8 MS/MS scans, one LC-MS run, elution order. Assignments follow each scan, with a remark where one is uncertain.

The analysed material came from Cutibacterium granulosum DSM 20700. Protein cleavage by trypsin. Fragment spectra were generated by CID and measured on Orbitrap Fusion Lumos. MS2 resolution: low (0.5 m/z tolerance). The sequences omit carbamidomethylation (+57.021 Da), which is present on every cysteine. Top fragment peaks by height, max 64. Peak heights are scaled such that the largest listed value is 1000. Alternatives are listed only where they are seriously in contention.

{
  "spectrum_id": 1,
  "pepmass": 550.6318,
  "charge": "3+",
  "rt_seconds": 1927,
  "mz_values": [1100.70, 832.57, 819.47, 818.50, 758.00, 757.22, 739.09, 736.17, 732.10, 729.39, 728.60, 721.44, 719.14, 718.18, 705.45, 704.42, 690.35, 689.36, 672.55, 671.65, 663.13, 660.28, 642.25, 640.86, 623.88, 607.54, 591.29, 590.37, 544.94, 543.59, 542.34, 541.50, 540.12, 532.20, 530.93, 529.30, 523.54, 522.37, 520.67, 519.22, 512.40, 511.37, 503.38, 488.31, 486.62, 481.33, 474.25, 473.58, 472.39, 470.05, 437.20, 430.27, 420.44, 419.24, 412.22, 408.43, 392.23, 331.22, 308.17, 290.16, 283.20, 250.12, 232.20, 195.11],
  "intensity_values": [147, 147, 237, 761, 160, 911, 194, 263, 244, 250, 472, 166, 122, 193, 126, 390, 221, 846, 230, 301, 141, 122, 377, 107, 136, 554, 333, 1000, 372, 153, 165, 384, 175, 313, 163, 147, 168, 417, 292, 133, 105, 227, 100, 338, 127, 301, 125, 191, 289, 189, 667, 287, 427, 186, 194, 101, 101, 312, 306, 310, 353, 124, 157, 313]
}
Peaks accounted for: 195.11 (b2) | 232.20 (y2) | 290.16 (b3-H2O) | 308.17 (b3) | 331.22 (y3) | 419.24 (b4-H2O) | 430.27 (y4) | 437.20 (b4) | 472.39 (b9-H2O(2+)) | 481.33 (b9(2+)) | 530.93 (b10(2+)) | 544.94 (prec-H2O(3+)) | 590.37 (y5) | 591.29 (y5 M+1) | 607.54 (y11(2+)) | 660.28 (b12(2+)) | 671.65 (y12(2+)) | 689.36 (y6) | 690.35 (y6 M+1) | 704.42 (b7) | 705.45 (b7 M+1) | 728.60 (y13(2+)) | 757.22 (y14(2+)) | 818.50 (y7) | 819.47 (y7 M+1) | 832.57 (b8) | 1100.70 (y10)
Plausible peptides:
* HGIELPGKEVCVVGR	0.99
Calculated monoisotopic mass: 1648.8719 Da
Error: +1.0 ppm

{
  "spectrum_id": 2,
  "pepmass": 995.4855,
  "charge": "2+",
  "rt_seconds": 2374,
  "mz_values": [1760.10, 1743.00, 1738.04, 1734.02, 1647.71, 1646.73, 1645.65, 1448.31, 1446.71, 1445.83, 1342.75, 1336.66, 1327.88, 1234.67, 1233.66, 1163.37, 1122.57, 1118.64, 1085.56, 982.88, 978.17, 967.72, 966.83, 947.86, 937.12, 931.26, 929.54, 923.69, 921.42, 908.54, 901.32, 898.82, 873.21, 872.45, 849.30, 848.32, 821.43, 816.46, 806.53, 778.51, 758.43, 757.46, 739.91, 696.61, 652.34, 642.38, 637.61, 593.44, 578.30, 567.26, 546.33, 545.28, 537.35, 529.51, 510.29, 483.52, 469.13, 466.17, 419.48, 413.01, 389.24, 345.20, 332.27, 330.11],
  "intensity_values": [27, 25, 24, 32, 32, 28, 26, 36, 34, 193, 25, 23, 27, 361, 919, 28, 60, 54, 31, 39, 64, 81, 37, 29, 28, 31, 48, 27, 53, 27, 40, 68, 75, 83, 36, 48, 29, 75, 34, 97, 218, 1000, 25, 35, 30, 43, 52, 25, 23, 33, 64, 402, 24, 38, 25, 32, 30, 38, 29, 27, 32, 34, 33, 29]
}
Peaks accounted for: 345.20 (y3) | 545.28 (y5) | 546.33 (y5 M+1) | 642.38 (y6-H2O) | 757.46 (y7) | 758.43 (y7 M+1) | 872.45 (y8) | 1118.64 (b11) | 1233.66 (b12) | 1234.67 (b12 M+1) | 1445.83 (b14) | 1446.71 (b14 M+1)
Plausible peptides:
* GRGYVSAALNEDPDAEIGR	0.90
Calculated monoisotopic mass: 1988.9552 Da
Error: +0.6 ppm
Protein's organism: Cutibacterium granulosum

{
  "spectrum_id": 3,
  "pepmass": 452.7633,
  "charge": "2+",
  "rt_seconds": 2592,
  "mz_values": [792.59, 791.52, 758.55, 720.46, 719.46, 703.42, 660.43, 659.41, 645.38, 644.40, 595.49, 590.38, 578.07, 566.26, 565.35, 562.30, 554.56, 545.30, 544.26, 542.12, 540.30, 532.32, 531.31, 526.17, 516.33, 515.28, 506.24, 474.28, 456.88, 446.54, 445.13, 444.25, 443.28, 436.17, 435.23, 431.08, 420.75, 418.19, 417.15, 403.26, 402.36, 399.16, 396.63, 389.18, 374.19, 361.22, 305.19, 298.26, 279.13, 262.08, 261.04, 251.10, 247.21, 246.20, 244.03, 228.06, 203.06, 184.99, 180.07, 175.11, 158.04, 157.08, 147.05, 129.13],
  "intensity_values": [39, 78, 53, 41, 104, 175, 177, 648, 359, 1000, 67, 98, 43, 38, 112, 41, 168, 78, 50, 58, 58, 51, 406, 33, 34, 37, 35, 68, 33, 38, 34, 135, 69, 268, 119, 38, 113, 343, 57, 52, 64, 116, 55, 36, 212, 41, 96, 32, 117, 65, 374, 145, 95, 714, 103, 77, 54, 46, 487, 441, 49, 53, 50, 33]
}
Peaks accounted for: 129.13 (y1-H2O) | 147.05 (y1) | 246.20 (y2) | 261.04 (b2) | 361.22 (y3) | 374.19 (b3) | 474.28 (y4) | 531.31 (y5) | 532.32 (y5 M+1) | 544.26 (b5) | 644.40 (y6) | 645.38 (y6 M+1) | 659.41 (b6) | 660.43 (b6 M+1) | 758.55 (b7) | 791.52 (y7) | 792.59 (y7 M+1)
Plausible peptides:
* LM(+15.99)LGIDVK	0.99
Calculated monoisotopic mass: 903.5099 Da
Error: +2.3 ppm

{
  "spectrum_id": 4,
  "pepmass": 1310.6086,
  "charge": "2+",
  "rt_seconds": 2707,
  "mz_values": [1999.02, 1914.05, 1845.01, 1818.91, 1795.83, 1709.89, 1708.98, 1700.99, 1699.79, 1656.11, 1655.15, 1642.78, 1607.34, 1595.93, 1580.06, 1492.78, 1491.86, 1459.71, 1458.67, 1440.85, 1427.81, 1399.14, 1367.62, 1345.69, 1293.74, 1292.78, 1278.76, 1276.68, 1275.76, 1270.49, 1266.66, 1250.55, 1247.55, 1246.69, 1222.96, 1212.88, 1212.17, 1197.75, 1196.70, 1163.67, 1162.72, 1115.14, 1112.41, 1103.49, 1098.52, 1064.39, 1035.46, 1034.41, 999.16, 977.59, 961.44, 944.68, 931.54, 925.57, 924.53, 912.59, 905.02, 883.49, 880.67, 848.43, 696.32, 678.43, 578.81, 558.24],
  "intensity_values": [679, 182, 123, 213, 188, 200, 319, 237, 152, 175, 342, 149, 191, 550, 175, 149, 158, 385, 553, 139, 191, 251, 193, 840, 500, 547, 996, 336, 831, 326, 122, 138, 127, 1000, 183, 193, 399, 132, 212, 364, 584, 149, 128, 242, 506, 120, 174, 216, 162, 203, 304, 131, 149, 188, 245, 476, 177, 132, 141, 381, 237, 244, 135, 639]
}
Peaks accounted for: 678.43 (y6-H2O) | 696.32 (y6 or y12(2+)) | 912.59 (y8) | 1162.72 (y10) | 1163.67 (y10 M+1) | 1275.76 (y11) | 1276.68 (y11 M+1) | 1345.69 (b12) | 1440.85 (b13-H2O) | 1491.86 (y13) | 1492.78 (y13 M+1) | 1595.93 (b14) | 1708.98 (b15) | 1709.89 (b15 M+1)
Plausible peptides:
* SKINDGTSYYTDIHLSESGMM(+15.99)VR	0.50
* SKINDGTSYYTDIHLSESGM(+15.99)MVR	0.50
Same sequence; the site is what is uncertain.

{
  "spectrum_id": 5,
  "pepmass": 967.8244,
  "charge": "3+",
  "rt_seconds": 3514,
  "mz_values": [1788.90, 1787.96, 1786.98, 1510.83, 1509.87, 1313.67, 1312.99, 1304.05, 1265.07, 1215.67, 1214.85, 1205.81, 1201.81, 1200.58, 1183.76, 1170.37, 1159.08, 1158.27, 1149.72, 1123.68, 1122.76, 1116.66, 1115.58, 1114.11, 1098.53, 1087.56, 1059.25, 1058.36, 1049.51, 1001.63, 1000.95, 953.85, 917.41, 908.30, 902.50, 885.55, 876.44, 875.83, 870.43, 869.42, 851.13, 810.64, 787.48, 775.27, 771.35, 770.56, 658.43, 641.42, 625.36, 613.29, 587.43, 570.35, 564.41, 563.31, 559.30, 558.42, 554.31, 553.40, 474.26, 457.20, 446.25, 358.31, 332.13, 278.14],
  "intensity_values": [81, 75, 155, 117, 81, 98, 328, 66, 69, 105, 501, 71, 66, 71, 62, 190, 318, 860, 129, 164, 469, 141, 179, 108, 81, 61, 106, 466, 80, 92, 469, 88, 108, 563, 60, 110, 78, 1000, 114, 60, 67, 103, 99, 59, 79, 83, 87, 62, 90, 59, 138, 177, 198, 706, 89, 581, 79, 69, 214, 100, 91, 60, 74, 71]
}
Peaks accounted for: 278.14 (b2) | 358.31 (b3-NH3) | 446.25 (a4) | 457.20 (b4-NH3) | 474.26 (b4) | 558.42 (y9(2+)) | 563.31 (y4) | 564.41 (y4 M+1) | 570.35 (b5-NH3) | 587.43 (b5) | 658.43 (b6) | 775.27 (y6) | 787.48 (b7) | 851.13 (y14(2+)) | 875.83 (y23(3+)) | 902.50 (b8) | 908.30 (y15(2+)) | 1000.95 (y17(2+)) | 1058.36 (y18(2+)) | 1087.56 (b10) | 1098.53 (y9-NH3) | 1115.58 (y9) | 1116.66 (y9 M+1) | 1122.76 (y19(2+)) | 1158.27 (y20(2+)) | 1170.37 (b21(2+)) | 1205.81 (y21-H2O(2+)) | 1214.85 (y21(2+)) | 1312.99 (y23(2+)) | 1786.98 (b16) | 1787.96 (b16 M+1)
Plausible peptides:
* YNPVLAEDGKNPFLLDSPRPDTTWR	0.90
Calculated monoisotopic mass: 2900.4457 Da
Error: +2.0 ppm

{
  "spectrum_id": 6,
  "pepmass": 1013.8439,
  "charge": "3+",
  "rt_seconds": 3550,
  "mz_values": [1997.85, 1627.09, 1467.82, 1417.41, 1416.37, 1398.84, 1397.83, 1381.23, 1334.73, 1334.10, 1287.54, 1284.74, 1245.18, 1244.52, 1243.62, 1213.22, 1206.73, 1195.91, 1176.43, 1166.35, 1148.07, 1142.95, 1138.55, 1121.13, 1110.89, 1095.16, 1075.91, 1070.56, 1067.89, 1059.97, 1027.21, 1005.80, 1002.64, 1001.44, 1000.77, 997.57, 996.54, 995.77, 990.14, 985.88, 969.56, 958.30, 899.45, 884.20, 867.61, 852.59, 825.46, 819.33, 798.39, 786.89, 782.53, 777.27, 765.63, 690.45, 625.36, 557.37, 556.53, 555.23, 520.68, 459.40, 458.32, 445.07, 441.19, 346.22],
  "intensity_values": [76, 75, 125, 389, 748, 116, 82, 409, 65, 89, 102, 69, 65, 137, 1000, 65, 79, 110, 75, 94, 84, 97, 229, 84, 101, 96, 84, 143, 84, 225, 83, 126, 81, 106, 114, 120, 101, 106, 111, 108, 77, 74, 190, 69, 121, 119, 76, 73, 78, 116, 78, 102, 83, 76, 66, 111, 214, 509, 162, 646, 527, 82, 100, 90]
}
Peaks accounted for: 555.23 (b5) | 690.45 (y6) | 765.63 (b7) | 786.89 (y14(2+)) | 819.33 (y7) | 852.59 (b8) | 867.61 (y25(3+)) | 985.88 (y19(2+)) | 1005.80 (y9) | 1070.56 (b10) | 1138.55 (y22(2+)) | 1243.62 (y24(2+)) | 1334.10 (b26(2+)) | 1397.83 (b27(2+)) | 1416.37 (y27(2+)) | 1467.82 (b15)
Plausible peptides:
* AHACDPLSAFGGVIATNRPVSVEMANQVK	0.90
Calculated monoisotopic mass: 3038.5066 Da
Error: +1.1 ppm
Protein's organism: Cutibacterium granulosum

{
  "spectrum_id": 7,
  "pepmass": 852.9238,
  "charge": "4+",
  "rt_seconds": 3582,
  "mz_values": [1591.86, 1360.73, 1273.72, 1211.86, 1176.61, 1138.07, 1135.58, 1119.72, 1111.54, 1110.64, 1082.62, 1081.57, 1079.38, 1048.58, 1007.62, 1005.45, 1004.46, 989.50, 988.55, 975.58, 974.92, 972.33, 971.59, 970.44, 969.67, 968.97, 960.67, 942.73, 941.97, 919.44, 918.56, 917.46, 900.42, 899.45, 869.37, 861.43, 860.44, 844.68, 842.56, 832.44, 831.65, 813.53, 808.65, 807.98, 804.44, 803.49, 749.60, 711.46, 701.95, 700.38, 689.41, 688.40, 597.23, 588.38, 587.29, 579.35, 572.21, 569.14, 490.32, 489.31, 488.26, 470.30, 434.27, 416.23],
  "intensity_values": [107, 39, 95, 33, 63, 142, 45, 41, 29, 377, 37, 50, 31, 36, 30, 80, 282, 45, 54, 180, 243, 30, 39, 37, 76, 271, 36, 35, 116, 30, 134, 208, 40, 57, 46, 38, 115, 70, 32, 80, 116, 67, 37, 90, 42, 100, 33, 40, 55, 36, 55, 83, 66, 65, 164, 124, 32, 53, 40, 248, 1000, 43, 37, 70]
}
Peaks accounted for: 470.30 (y4-H2O) | 488.26 (y4) | 489.31 (y4 M+1) | 587.29 (y5) | 588.38 (y5 M+1) | 688.40 (y6) | 803.49 (y7) | 804.44 (y7 M+1) | 831.65 (b22(3+)) | 860.44 (y8) | 861.43 (y8 M+1) | 869.37 (b7) | 899.45 (y9-H2O) | 917.46 (y9) | 918.56 (y9 M+1) | 974.92 (b27(3+)) | 988.55 (y10) | 1004.46 (b17(2+)) | 1135.58 (y11) | 1138.07 (b20(2+))
Plausible peptides:
* FRHDVVDVNPHTLM(+15.99)TDIPGIFAGGDTVPSER	0.90
Calculated monoisotopic mass: 3407.6568 Da
Error: +2.7 ppm

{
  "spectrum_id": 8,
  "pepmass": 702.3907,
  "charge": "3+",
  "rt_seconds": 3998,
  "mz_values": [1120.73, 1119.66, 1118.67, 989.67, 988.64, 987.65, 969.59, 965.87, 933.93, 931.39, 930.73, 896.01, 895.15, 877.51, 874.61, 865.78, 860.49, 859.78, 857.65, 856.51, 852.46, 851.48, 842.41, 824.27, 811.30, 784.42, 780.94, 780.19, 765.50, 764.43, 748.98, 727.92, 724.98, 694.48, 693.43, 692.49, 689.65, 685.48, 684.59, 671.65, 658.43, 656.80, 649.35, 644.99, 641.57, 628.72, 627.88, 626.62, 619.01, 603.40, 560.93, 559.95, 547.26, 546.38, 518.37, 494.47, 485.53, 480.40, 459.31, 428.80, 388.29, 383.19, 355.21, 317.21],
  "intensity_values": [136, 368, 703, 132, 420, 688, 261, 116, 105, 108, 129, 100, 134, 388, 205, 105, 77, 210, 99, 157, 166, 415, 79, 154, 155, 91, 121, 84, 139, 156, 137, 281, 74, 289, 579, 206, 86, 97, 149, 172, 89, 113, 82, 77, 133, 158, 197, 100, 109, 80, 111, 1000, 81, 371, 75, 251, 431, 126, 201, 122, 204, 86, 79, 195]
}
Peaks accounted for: 317.21 (y3) | 388.29 (y4) | 459.31 (y5) | 480.40 (b5-NH3) | 494.47 (b9(2+)) | 546.38 (y6) | 547.26 (y6 M+1) | 559.95 (y12(2+)) | 619.01 (b12-H2O(2+)) | 627.88 (b12(2+)) | 671.65 (b13(2+)) | 693.43 (y7) | 694.48 (y7 M+1) | 764.43 (y8) | 824.27 (b16(2+)) | 851.48 (y9) | 852.46 (y9 M+1) | 856.51 (b8-H2O) | 857.65 (b8-H2O M+1) | 859.78 (b17(2+)) | 874.61 (b8) | 895.15 (b18(2+)) | 930.73 (b19(2+)) | 969.59 (b9-H2O) | 987.65 (b9) | 988.64 (b9 M+1) | 1118.67 (y12) | 1119.66 (y12 M+1)
Plausible peptides:
* RIGIGFETIPGISAFSAAAAR	0.99
Calculated monoisotopic mass: 2104.1429 Da
Error: +3.5 ppm
Protein's organism: Cutibacterium granulosum